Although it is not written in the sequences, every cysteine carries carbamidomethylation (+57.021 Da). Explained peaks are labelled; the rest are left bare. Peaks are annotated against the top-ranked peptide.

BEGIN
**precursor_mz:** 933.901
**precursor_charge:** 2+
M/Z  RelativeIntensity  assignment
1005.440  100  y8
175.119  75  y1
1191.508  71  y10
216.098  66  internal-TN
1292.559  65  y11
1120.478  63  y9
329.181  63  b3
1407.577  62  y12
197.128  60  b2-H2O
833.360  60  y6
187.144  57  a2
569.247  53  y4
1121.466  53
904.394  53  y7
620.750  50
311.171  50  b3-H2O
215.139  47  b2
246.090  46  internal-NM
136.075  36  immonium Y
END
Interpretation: ITNMDTADTATYYCAR
Confidence: very strong
Chemical formula: C77H119N21O29S2; Theoretical neutral mass: 1865.7924 Da; Share of listed intensity explained: 91%; Cleavages seen: 11 of 15; Residues the ladder does not order: I1-T2, T11-Y12, Y13-A15

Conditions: Organism of origin: Rattus norvegicus. Recorded for this sample: method: nanoLC-MS/MS, data-dependent acquisition, label-free. Proteins were proteolysed with trypsin.